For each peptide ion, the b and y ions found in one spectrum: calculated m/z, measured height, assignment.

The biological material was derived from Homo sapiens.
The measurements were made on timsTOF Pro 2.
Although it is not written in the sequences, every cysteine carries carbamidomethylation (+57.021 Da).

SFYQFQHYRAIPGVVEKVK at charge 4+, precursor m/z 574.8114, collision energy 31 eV
```
	235.108, 29 (b2)
	301.697, 8 (y5^2)
	374.276, 54 (y3)
	428.269, 68 (y8^2)
	503.319, 36 (y4)
	526.230, 46 (b4)
	602.387, 47 (y5)
	629.294, 57 (b9^2)
	664.812, 42 (b10^2)
	679.911, 100 (y12^2)
	701.456, 56 (y6)
	721.354, 54 (b11^2)
	748.441, 26 (y13^2)
	758.477, 20 (y7)
	798.391, 56 (b13^2)
	801.357, 20 (b6)
	847.926, 31 (b14^2)
	855.530, 42 (y8)
	886.004, 31 (y15^2)
	938.416, 21 (b7)
	961.981, 42 (b16^2)
	968.614, 24 (y9)
	1031.565, 42 (y17^2)
	1195.752, 8 (y11)
	1441.701, 7 (b11)
```

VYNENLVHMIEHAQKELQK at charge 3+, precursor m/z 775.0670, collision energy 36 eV
```
	263.139, 65 (b2)
	275.171, 72 (y2)
	388.255, 39 (y3)
	506.225, 39 (b4)
	517.298, 44 (y4)
	555.799, 5 (y9^2)
	607.305, 32 (b10^2)
	612.341, 56 (y10^2)
	620.267, 35 (b5)
	645.393, 47 (y5)
	733.352, 17 (b6)
	740.356, 61 (b12^2)
	746.390, 62 (y12^2)
	773.452, 45 (y6)
	775.875, 78 (b13^2)
	795.925, 61 (y13^2)
	844.489, 50 (y7)
	852.467, 51 (y14^2)
	909.488, 5 (y15^2)
	968.473, 45 (b16^2)
	974.009, 39 (y16^2)
	981.548, 41 (y8)
	1025.015, 53 (b17^2)
	1031.031, 100 (y17^2)
	1112.563, 38 (y18^2)
	1213.603, 24 (b10)
	1223.674, 38 (y10)
	1354.715, 11 (y11)
	1491.774, 24 (y12)
	1678.801, 22 (b14)
```

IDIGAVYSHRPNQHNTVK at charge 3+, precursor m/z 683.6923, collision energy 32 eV
```
	229.118, 60 (b2)
	342.202, 95 (b3)
	399.224, 61 (b4)
	470.261, 37 (b5)
	569.329, 37 (b6)
	598.331, 55 (y5)
	615.826, 56 (y10^2)
	659.342, 53 (y11^2)
	726.389, 23 (y6)
	740.874, 41 (y12^2)
	790.408, 51 (y13^2)
	794.903, 63 (b14^2)
	819.425, 35 (b8)
	825.927, 58 (y14^2)
	851.924, 49 (b15^2)
	854.437, 100 (y15^2)
	902.448, 32 (b16^2)
	910.979, 53 (y16^2)
	937.485, 23 (y8)
	951.982, 54 (b17^2)
	968.493, 6 (y17^2)
	1093.586, 30 (y9)
```

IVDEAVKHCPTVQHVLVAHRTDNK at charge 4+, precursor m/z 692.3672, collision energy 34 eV
```
	645.357, 87 (y11^2)
	770.390, 37 (y6)
	807.906, 81 (b14^2)
	841.427, 50 (y7)
	857.441, 53 (b15^2)
	857.971, 100 (y15^2)
	937.986, 74 (y16^2)
	1006.516, 67 (y17^2)
	1053.580, 61 (y9)
```